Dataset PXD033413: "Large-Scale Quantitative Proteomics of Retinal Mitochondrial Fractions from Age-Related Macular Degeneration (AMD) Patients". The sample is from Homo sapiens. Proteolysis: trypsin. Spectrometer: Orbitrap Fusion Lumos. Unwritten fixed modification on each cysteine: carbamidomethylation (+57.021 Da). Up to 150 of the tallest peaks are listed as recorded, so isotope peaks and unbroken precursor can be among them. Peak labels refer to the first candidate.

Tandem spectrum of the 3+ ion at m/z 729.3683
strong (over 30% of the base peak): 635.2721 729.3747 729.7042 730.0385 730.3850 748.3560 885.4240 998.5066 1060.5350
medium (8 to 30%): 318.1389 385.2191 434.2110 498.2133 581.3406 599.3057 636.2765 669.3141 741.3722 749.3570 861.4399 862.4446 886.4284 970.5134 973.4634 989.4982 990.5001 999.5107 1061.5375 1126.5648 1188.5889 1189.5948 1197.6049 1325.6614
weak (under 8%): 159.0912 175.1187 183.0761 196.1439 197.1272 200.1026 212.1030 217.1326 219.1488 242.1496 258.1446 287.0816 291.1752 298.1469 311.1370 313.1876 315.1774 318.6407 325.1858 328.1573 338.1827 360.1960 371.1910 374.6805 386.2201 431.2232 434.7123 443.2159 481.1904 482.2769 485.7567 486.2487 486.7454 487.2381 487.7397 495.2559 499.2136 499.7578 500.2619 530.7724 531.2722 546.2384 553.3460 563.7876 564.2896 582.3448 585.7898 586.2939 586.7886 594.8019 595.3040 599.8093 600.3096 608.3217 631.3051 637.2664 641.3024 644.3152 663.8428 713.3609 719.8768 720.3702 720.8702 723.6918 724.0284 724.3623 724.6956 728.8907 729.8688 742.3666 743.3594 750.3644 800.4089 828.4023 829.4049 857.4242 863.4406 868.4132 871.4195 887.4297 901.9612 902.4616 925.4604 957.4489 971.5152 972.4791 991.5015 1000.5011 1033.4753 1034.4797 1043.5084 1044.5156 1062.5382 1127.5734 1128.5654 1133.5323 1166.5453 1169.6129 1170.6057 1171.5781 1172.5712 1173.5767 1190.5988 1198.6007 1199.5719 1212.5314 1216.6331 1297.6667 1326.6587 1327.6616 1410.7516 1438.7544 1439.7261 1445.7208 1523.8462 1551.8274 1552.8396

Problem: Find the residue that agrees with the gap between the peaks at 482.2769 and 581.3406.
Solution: The observed gap, 99.0637, agrees with the residue mass of valine (V), 99.0684.

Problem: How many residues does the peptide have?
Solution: A total of 18 residues.

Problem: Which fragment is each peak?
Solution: 175.1187: y1, 197.1272: int PV, 200.1026: int QA, 242.1496: int LQ, 258.1446: int SGL, 291.1752: b5++, 313.1876: int LQA, 318.1389: y4++, 318.6407: y4++ isotope, 338.1827: y2, 371.1910: b6++, 374.6805: y5++, 385.2191: b3, 386.2201: b3 isotope, 431.2232: y6++, 434.2110: b8-H2O++, 434.7123: b8-H2O++ isotope, 443.2159: b8++, 481.1904: y3-NH3, 482.2769: b4, 495.2559: y7++, 498.2133: y3, 499.2136: y3 isotope, 499.7578: b9++, 500.2619: b9++ isotope, 530.7724: y8++, 531.2722: y8++ isotope, 553.3460: a5, 563.7876: b10++, 564.2896: b10++ isotope, 581.3406: b5, 582.3448: b5 isotope, 594.8019: y9++, 595.3040: y9++ isotope, 599.3057: b11++, 599.8093: b11++ isotope, 600.3096: b11++ 2nd isotope, 635.2721: y4, 636.2765: y4 isotope, 644.3152: y16+++, 719.8768: b13++, 723.6918: p-NH3+++, 724.0284: p-NH3+++ isotope, 724.3623: p-NH3+++ 2nd isotope, 724.6956: p-NH3+++ 3rd isotope, 729.3747: p+++, 729.7042: p+++ isotope, 730.0385: p+++ 2nd isotope, 741.3722: b6, 748.3560: y5, 749.3570: y5 isotope, 750.3644: y5 2nd isotope, 800.4089: a7, 828.4023: b7, 829.4049: b7 isotope, 857.4242: a8, 861.4399: y6, 862.4446: y6 isotope, 863.4406: y6 2nd isotope, 885.4240: b8, 886.4284: b8 isotope, 887.4297: b8 2nd isotope, 957.4489: y16-NH3++, 970.5134: a9, 971.5152: a9 isotope, 972.4791: y7-NH3, 989.4982: y7, 990.5001: y7 isotope, 991.5015: y7 2nd isotope, 998.5066: b9, 999.5107: b9 isotope, 1043.5084: y8-NH3, 1044.5156: y8-NH3 isotope, 1060.5350: y8, 1061.5375: y8 isotope, 1062.5382: y8 2nd isotope, 1126.5648: b10, 1127.5734: b10 isotope, 1169.6129: a11, 1171.5781: y9-NH3, 1172.5712: y9-NH3 isotope, 1173.5767: y9-NH3 2nd isotope, 1188.5889: y9, 1189.5948: y9 isotope, 1190.5988: y9 2nd isotope, 1197.6049: b11, 1198.6007: b11 isotope, 1297.6667: a12, 1325.6614: b12, 1326.6587: b12 isotope, 1327.6616: b12 2nd isotope, 1410.7516: a13, 1438.7544: b13, 1445.7208: y12, 1551.8274: b14, 1552.8396: b14 isotope

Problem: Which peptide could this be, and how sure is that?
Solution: {"RVEPVCSGLQAQILHCYR": "near certain, 99%"}